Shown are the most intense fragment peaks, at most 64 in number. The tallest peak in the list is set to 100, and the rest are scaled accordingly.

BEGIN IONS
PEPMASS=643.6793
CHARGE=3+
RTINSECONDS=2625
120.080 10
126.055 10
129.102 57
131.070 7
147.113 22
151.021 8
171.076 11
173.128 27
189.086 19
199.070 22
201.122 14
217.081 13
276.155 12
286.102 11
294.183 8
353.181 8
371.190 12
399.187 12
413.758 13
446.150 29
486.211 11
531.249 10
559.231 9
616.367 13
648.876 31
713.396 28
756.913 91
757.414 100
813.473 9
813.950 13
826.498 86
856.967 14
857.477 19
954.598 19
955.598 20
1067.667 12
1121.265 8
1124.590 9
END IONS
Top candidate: ESSLSENDIKPLGGILEK (0.99)
PTMs: none
Chemical formula: C83H141N21O31
Calculated mass: 1928.0102 Da
Intensity explained: 82%
Backbone bonds with an ion: 11 of 17
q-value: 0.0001
Protein match: Lissencephaly-1 homolog (lis-1, Q9NDC9)
Protein positions: 34-51
Measured neutral mass: 1928.016 Da
Fragment matches:
m/z 757.414: y14++ iso1
m/z 756.913: y14++
m/z 826.498: y8
m/z 129.102: y1-H2O
m/z 648.876: y12++
m/z 446.150: int SEND
m/z 713.396: y13++
m/z 173.128: int SL-CO
m/z 199.070: b2-H2O
m/z 147.113: y1
m/z 955.598: y9 iso1
m/z 189.086: a2
m/z 954.598: y9
m/z 856.967: y16++
m/z 201.122: int SL
m/z 217.081: b2
m/z 413.758: y8++
m/z 616.367: y6
m/z 276.155: y2
m/z 1067.667: y10
m/z 399.187: b4-H2O
m/z 486.211: b5-H2O
m/z 286.102: b3-H2O
m/z 813.473: y15++

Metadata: Sample species: Caenorhabditis elegans. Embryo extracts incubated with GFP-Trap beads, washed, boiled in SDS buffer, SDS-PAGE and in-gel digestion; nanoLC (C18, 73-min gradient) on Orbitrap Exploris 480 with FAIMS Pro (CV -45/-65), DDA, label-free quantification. Experimental condition: material: embryos; treatment: heat stress (26 °C); extract: GFP-Trap immunoprecipitation. Protease used: trypsin. Setup: Orbitrap Exploris 480, HCD.